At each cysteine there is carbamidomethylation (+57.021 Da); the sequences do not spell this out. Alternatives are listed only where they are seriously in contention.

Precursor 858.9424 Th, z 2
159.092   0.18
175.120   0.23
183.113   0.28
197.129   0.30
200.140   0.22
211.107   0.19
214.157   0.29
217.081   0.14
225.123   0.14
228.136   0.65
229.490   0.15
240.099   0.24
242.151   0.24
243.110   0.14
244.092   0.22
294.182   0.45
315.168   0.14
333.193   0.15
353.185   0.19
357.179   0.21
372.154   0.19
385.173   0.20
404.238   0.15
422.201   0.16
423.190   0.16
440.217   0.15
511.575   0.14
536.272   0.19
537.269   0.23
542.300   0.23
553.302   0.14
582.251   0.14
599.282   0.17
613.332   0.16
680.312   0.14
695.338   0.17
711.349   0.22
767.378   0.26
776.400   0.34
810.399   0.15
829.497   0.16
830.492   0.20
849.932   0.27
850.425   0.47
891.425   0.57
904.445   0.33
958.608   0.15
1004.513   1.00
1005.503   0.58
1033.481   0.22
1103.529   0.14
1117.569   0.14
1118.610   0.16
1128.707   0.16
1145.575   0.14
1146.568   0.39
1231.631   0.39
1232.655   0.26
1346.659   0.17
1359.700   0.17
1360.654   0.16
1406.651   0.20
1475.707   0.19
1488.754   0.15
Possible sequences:
#1 QLESILEHMVNEFK: probable
PTMs: none; Molecular formula: C76H121N19O24S; Monoisotopic mass: 1715.8553 Da; Bond coverage: 7 of 13; Residues whose order the peaks leave open: Q1-L2, E3-I5, M9-V10, N11-E12, F13-K14
Assignments:
159.092   0.18 ?
175.120   0.23 ?
183.113   0.28 ?
197.129   0.30 ?
200.140   0.22 ?
211.107   0.19 ?
214.157   0.29 a2+
217.081   0.14 ?
225.123   0.14 b2-NH3+
228.136   0.65 ?
229.490   0.15 ?
240.099   0.24 ?
242.151   0.24 b2+
243.110   0.14 ?
244.092   0.22 ?
294.182   0.45 y2+
315.168   0.14 ?
333.193   0.15 ?
353.185   0.19 b3-H2O+
357.179   0.21 ?
372.154   0.19 ?
385.173   0.20 ?
404.238   0.15 ?
422.201   0.16 ?
423.190   0.16 ?
440.217   0.15 b4-H2O+
511.575   0.14 ?
536.272   0.19 ?
537.269   0.23 y4+
542.300   0.23 ?
553.302   0.14 b5-H2O+
582.251   0.14 ?
599.282   0.17 ?
613.332   0.16 ?
680.312   0.14 ?
695.338   0.17 ?
711.349   0.22 ?
767.378   0.26 y6+
776.400   0.34 ?
810.399   0.15 ?
829.497   0.16 ?
830.492   0.20 ?
849.932   0.27 prec-H2O++
850.425   0.47 prec-NH3++
891.425   0.57 ?
904.445   0.33 y7+
958.608   0.15 ?
1004.513   1.00 ?
1005.503   0.58 ?
1033.481   0.22 y8+
1103.529   0.14 ?
1117.569   0.14 ?
1118.610   0.16 ?
1128.707   0.16 ?
1145.575   0.14 ?
1146.568   0.39 y9+
1231.631   0.39 ?
1232.655   0.26 ?
1346.659   0.17 ?
1359.700   0.17 ?
1360.654   0.16 ?
1406.651   0.20 ?
1475.707   0.19 ?
1488.754   0.15 ?
Another precursor seems to contribute: LNEQNILDYATFFK/2 at m/z 858.44, with b2+ 228.136 | b3+ 357.179 | y4+ 542.300 | b5+ 599.282 | y5+ 613.332 | y6+ 776.400 | y7+ 891.425 | y8+ 1004.513 | y11+ 1359.700

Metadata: Conditions of this sample: organism: Plasmodium falciparum; strain: NF54; extract: streptavidin pull-down of biotinylated proteins; method: nanoLC-MS/MS Orbitrap Exploris 480 DDA positive mode. The protease used was trypsin. Fragment ions were generated by HCD.